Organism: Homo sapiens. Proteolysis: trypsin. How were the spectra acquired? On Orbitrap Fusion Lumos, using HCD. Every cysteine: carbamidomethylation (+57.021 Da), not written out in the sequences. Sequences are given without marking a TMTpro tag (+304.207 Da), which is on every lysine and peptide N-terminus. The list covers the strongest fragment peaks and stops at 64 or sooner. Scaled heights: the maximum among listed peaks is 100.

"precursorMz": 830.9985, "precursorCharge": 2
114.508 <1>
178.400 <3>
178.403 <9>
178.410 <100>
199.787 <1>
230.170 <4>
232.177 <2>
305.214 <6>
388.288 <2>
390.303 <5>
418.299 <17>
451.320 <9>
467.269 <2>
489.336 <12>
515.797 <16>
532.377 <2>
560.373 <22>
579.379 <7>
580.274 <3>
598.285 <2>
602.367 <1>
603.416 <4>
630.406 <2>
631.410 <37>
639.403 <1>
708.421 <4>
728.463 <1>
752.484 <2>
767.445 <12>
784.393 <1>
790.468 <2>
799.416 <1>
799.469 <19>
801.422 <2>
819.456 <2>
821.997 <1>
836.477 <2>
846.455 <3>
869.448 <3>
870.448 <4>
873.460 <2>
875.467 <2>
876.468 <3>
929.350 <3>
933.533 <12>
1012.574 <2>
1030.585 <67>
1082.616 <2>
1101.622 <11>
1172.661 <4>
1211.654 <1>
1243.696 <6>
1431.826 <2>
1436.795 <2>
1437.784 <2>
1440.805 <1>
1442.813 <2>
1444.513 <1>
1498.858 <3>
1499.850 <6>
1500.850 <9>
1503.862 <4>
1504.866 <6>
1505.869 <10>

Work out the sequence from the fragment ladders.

Precursor at m/z 830.9985 and 2+, hence neutral mass 1659.982 Da.

y series, C-terminal residue first, counted from water plus a proton (19.018):
y1 451.320: +432.302 = K(+304.21)
y2 579.379: +128.059 = Q
y3 708.421: +129.042 = E
y4 836.477: +128.056 = Q
y5 933.533: +97.056 = P
y6 1030.585: +97.052 = P
y7 1101.622: +71.037 = A
y8 1172.661: +71.039 = A
y9 1243.696: +71.035 = A
Step from the last y ion to MH+: 417.29 = L/I with the terminal +304.21

b fragments, read from the N-terminus, starting with one proton (1.007):
b1 418.299: +417.292 = L/I with the terminal +304.21
b2 489.336: +71.037 = A
b3 560.373: +71.037 = A
b4 631.410: +71.037 = A
b5 728.463: +97.053 = P
b(n) 1082.616: +354.153 = unidentified residues
Whole peptide (MH+, less water) minus the last b ion: 560.36 = a gap that fits K(+304.21) + Q (order open)

Matched to LAAAPPQEQK, 1659.981 Da calc. The masses do not tell L from I, so that choice is not read from the ladders.

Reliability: high
Ions assigned: 451.320 is y1 +K | 579.379 is y2 +Q | 708.421 is y3 +E | 836.477 is y4 +Q | 933.533 is y5 +P | 467.269 is y5^2 | 1030.585 is y6 +P | 515.797 is y6^2 | 1101.622 is y7 +A | 1172.661 is y8 +A | 1243.696 is y9 +A | 418.299 is b1 +L | 489.336 is b2 +A | 560.373 is b3 +A | 631.410 is b4 +A | 728.463 is b5 +P | 1082.616 is b8 +PQE | 819.456 is y4-NH3 | 1012.574 is y6-H2O | 390.303 is a1 | 532.377 is a3 | 603.416 is a4 | 821.997 is precursor-H2O^2 | 580.274 is int. PPQEQ | 305.214 is intact tag